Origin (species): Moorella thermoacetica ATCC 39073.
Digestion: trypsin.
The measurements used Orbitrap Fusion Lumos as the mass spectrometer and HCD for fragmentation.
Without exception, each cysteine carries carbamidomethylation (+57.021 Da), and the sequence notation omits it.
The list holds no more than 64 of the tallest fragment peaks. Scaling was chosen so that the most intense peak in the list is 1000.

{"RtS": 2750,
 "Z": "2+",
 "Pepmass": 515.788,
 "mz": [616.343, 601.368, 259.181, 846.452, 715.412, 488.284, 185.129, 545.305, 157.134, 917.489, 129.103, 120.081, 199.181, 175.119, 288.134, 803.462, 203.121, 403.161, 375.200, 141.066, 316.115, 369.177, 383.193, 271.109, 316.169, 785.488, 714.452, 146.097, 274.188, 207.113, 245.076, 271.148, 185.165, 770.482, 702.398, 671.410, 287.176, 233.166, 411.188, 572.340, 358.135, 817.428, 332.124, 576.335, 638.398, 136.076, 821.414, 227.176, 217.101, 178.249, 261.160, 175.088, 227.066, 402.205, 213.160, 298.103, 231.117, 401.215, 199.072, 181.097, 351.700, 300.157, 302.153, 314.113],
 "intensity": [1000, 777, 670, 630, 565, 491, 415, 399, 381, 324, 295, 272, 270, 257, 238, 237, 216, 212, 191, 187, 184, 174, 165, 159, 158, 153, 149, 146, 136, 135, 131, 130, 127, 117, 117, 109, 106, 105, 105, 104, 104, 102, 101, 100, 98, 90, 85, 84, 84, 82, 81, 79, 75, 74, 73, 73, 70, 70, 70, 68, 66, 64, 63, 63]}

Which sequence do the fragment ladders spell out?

Neutral precursor mass: 1029.561 Da, from m/z 515.788 at charge 2+.

From a start of water plus a proton (19.018), the y ions read from the C-terminal end:
y1 175.119: +156.101 = R
y? 488.284: +313.165 = an unresolved gap
y? 545.305: +57.021 = G
y? 616.343: +71.038 = A
y? 715.412: +99.069 = V
y? 846.452: +131.040 = M
y? 917.489: +71.037 = A
From the final y ion to the whole peptide (MH+): 113.08 = L/I

b ladder, read from the N-terminal end, beginning with a proton (1.007):
b2 185.129: +184.122 = a gap, perhaps A + L/I
b3 316.169: +131.040 = M

Reading, N- to C-terminus: LAMVAG{313.165}R (unresolved stretches are given as masses). Each L may be isoleucine.

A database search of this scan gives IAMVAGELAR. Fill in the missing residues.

- ELA: calculated 313.164, observed 313.165
The peptide's calculated mass is 1029.564 Da.

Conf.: 99%
Ion assignments:
a2	157.134
y1	175.119
b2	185.129
internal GEL	300.157
internal AMV	302.153
b3	316.169
y4	488.284
y5	545.305
y6	616.343
y7	715.412
y8	846.452
y9	917.489
Likely interfering peptide: EDAIILAER [z=2] - b2 245.076, b3 316.115, y3 375.200, y5 601.368, y6 714.452, y7 785.488